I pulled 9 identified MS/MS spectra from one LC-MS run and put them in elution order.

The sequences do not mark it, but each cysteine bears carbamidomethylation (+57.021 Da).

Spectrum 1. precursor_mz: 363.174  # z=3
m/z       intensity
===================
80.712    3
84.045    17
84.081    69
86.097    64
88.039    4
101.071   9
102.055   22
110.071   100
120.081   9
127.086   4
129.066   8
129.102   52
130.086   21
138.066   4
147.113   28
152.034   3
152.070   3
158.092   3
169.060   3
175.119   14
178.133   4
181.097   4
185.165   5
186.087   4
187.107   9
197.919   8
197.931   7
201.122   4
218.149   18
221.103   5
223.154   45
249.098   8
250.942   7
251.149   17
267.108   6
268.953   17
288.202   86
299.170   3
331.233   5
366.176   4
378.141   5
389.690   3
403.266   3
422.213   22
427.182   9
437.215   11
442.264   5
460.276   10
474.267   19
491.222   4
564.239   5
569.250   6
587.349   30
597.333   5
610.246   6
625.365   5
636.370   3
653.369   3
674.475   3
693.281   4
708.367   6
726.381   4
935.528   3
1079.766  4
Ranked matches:
  M[Oxidation]DVEHEIAK - 0.99
Molecular formula: C45H74N12O17S; Calculated monoisotopic mass: 1086.5016 Da; Share of listed intensity explained: 52%
Marked peaks: 147.11 -> y1, 218.15 -> y2, 331.23 -> y3, 460.28 -> y4, 597.33 -> y5, 299.17 -> y5^2, 726.38 -> y6, 129.10 -> y1-H2O, 130.09 -> y1-NH3, 201.12 -> y2-NH3, 442.26 -> y4-H2O, 708.37 -> y6-H2O, 427.18 -> b4-CH4SO, 564.24 -> b5-CH4SO, 693.28 -> b6-CH4SO, 366.18 -> internal VEH, 84.05 -> E-H2O immonium, 84.08 -> K-NH3 immonium, 86.10 -> L/I immonium, 88.04 -> D immonium, 102.06 -> E immonium, 110.07 -> H immonium

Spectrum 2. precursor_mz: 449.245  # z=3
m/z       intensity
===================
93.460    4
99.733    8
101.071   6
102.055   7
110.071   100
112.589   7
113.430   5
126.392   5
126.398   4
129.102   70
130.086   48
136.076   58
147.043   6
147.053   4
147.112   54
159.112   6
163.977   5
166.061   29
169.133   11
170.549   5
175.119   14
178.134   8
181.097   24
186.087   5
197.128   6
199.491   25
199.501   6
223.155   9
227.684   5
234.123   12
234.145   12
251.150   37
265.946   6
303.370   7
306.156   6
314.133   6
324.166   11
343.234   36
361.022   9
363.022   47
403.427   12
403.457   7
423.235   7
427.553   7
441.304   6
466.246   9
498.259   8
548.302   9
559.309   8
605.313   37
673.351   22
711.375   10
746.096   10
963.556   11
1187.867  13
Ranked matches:
  IHSVHVNSEPVK - 0.90
Molecular formula: C59H96N18O18; Calculated monoisotopic mass: 1344.7150 Da; Share of listed intensity explained: 46%
Marked peaks: 147.11 -> y1, 343.23 -> y3, 559.31 -> y5, 673.35 -> y6, 251.15 -> b2, 129.10 -> y1-H2O, 130.09 -> y1-NH3, 223.16 -> a2, 306.16 -> internal HSV-H2O, 314.13 -> internal SEP, 324.17 -> internal HSV, 423.24 -> internal SVHV, 102.06 -> E immonium, 110.07 -> H immonium

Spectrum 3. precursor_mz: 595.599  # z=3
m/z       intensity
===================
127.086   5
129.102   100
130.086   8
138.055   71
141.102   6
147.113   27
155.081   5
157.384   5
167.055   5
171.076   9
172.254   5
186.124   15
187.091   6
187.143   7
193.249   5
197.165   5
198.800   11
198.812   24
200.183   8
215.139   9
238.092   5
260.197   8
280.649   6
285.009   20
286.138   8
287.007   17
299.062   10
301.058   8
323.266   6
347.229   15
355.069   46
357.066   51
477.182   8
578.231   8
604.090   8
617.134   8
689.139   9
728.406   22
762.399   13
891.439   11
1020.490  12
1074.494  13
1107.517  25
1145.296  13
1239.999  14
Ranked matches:
  AM[Oxidation]DDTKSEESDNVSLK - 0.90
Molecular formula: C70H117N19O33S; Calculated monoisotopic mass: 1783.7782 Da; Share of listed intensity explained: 33%
Marked peaks: 147.11 -> y1, 260.20 -> y2, 347.23 -> y3, 762.40 -> y7, 891.44 -> y8, 1020.49 -> y9, 1107.52 -> y10, 129.10 -> y1-H2O, 130.09 -> y1-NH3, 215.14 -> y4-NH3^2, 155.08 -> b2-CH4SO

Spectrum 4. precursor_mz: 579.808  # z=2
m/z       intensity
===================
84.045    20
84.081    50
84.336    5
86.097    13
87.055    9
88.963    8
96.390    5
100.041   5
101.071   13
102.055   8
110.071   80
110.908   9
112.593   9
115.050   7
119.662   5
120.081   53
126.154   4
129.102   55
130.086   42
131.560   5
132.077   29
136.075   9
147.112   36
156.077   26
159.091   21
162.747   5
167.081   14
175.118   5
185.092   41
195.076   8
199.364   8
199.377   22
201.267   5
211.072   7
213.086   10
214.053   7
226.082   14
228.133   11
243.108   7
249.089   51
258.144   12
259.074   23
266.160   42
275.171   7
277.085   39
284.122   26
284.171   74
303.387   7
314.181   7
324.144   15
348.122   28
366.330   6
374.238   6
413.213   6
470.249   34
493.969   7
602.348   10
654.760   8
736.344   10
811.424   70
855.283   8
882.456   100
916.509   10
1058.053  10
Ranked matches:
  NQSNLEVVQK - 0.90
Molecular formula: C48H83N15O18; Calculated monoisotopic mass: 1157.6041 Da; Share of listed intensity explained: 24%
Marked peaks: 147.11 -> y1, 275.17 -> y2, 374.24 -> y3, 602.35 -> y5, 916.51 -> y8, 243.11 -> b2, 129.10 -> y1-H2O, 130.09 -> y1-NH3, 258.14 -> y2-NH3, 226.08 -> b2-NH3, 87.06 -> a1, 84.05 -> E-H2O immonium, 84.08 -> K-NH3 immonium, 86.10 -> L/I immonium, 101.07 -> Q immonium, 102.06 -> E immonium

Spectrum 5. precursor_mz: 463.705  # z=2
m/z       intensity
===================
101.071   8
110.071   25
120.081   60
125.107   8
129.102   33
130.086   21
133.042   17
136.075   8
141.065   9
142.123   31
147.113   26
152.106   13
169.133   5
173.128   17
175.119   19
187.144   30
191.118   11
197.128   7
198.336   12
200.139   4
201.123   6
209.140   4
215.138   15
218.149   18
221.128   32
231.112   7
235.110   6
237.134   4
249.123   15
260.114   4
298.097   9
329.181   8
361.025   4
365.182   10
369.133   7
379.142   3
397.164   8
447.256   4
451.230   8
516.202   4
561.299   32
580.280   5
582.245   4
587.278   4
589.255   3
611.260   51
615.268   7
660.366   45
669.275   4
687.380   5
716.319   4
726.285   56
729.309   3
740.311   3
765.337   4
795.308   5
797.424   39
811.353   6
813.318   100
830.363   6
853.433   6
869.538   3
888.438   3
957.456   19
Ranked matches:
  LSDCFER - 0.99
Molecular formula: C38H59N11O14S; Calculated monoisotopic mass: 925.3964 Da; Share of listed intensity explained: 35%
Marked peaks: 175.12 -> y1, 451.23 -> y3, 611.26 -> y4, 726.29 -> y5, 813.32 -> y6, 201.12 -> b2, 795.31 -> y6-H2O, 173.13 -> a2, 120.08 -> F immonium, 133.04 -> C(cam) immonium

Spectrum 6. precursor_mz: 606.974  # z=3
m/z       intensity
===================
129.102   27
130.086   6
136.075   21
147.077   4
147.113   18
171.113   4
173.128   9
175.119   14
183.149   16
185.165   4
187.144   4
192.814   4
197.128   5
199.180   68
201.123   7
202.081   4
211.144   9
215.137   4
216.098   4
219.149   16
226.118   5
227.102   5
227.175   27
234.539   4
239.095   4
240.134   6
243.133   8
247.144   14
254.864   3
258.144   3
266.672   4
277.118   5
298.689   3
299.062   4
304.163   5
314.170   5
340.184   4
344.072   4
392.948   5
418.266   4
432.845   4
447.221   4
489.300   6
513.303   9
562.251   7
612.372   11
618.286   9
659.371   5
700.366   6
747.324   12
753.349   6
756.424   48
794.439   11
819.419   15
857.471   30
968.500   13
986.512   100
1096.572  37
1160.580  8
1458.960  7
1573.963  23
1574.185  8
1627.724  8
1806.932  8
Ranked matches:
  VFEADVPLENSETIQK - 0.90
Molecular formula: C80H127N19O29; Calculated monoisotopic mass: 1817.9047 Da; Share of listed intensity explained: 15%
Marked peaks: 147.11 -> y1, 489.30 -> y4, 819.42 -> y7, 247.14 -> b2, 447.22 -> b4, 562.25 -> b5, 129.10 -> y1-H2O, 130.09 -> y1-NH3, 258.14 -> y2-NH3, 219.15 -> a2

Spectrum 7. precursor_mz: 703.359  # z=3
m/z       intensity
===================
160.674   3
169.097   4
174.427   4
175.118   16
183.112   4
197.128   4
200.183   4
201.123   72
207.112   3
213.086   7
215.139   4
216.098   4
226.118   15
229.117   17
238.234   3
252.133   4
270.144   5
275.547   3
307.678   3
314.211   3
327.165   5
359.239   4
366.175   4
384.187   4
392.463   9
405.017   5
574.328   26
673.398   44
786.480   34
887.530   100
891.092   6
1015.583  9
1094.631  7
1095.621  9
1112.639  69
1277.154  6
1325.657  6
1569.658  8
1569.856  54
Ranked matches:
  DLDGPDPATNPQTLVNTAIR - 0.90
Molecular formula: C89H146N26O33; Calculated monoisotopic mass: 2107.0546 Da; Share of listed intensity explained: 78%
Marked peaks: 175.12 -> y1, 359.24 -> y3, 574.33 -> y5, 673.40 -> y6, 786.48 -> y7, 887.53 -> y8, 1015.58 -> y9, 1112.64 -> y10, 229.12 -> b2, 1094.63 -> y10-H2O, 1095.62 -> y10-NH3, 201.12 -> a2, 169.10 -> internal PA, 197.13 -> internal TL-H2O, 213.09 -> internal PD, 215.14 -> internal TL, 216.10 -> internal TN, 226.12 -> internal PQ, 252.13 -> internal PAT-H2O, 270.14 -> internal PAT, 327.17 -> internal PQT, 384.19 -> internal PATN

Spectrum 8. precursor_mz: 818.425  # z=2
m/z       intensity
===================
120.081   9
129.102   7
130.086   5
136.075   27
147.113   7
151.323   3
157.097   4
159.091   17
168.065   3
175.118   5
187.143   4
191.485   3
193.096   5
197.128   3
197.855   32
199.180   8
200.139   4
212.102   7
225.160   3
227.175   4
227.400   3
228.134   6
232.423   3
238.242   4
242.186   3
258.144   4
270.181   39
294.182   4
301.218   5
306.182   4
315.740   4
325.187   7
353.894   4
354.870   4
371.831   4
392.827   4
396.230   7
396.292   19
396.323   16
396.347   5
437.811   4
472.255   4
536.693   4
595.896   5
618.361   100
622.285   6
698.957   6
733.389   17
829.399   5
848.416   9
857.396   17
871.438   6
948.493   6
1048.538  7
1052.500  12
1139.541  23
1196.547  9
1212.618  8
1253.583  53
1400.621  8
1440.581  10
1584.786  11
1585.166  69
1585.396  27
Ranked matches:
  VGIIGGSGFDDPNLFK - 0.99
Molecular formula: C75H114N18O23; Calculated monoisotopic mass: 1634.8304 Da; Share of listed intensity explained: 46%
Marked peaks: 147.11 -> y1, 294.18 -> y2, 618.36 -> y5, 733.39 -> y6, 848.42 -> y7, 1052.50 -> y9, 1139.54 -> y10, 1196.55 -> y11, 1253.58 -> y12, 157.10 -> b2, 270.18 -> b3, 130.09 -> y1-NH3, 129.10 -> a2, 242.19 -> a3, 199.18 -> internal II-CO, 200.14 -> internal NL-CO, 212.10 -> internal PN, 227.18 -> internal II, 228.13 -> internal NL, 325.19 -> internal PNL, 472.26 -> internal PNLF, 120.08 -> F immonium

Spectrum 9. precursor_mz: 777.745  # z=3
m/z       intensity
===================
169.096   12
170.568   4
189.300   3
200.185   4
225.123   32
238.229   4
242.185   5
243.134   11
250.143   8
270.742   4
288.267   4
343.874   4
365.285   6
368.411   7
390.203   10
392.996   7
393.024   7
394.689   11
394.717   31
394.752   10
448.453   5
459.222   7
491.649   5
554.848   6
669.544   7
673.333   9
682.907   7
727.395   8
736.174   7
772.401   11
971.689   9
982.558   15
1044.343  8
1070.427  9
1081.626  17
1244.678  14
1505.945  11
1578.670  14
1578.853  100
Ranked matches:
  [Acetyl]-SLFSTPALNNYVSSATTFIKK - 0.90
Molecular formula: C107H167N25O33; Calculated monoisotopic mass: 2330.2158 Da; Share of listed intensity explained: 25%
Marked peaks: 982.56 -> y9, 1081.63 -> y10, 1244.68 -> y11, 243.13 -> b2, 390.20 -> b3, 225.12 -> b2-H2O, 459.22 -> b4-H2O, 673.33 -> internal PALNNY

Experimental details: Sample organism: Schistosoma mansoni. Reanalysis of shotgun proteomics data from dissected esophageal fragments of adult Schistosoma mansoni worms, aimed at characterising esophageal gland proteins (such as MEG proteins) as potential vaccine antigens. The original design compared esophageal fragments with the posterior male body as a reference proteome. The sample: material: esophageal fragment of adult worm; time: adult, 45 days after mouse infection. Proteolysis was carried out with trypsin. The peptides were measured on Q Exactive HF.